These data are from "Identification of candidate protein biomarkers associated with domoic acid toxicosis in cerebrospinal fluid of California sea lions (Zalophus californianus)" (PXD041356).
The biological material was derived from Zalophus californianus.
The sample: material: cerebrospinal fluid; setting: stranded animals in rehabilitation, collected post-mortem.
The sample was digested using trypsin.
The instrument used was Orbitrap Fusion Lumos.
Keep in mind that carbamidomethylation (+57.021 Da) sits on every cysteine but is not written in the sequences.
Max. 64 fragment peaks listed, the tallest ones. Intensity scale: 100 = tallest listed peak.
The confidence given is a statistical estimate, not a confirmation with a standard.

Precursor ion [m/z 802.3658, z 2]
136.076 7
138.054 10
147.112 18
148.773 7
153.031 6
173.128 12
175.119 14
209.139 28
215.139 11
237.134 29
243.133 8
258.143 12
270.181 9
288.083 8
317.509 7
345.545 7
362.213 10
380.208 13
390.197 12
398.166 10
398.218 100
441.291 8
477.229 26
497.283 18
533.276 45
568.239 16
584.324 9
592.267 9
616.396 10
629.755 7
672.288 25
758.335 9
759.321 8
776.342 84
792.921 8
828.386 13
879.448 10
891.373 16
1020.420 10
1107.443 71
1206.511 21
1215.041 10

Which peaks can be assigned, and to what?
398.218 b3
776.342 y7
1107.443 y10
237.134 int. HV
209.139 int. HV-CO
477.229 y4
672.288 y12++
1206.511 y11
147.112 y1
497.283 b4
891.373 y8
828.386 b7
380.208 b3-H2O
390.197 y3
258.143 y2-H2O
1020.420 y9
584.324 b5
592.267 y5
758.335 y7-H2O
759.321 y7-NH3

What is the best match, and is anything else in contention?
LFHVSEDPSDSNEK, firm

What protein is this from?
Glycogen debranching enzyme (AGL, A0A6J2CAC4), residues 1339 to 1352.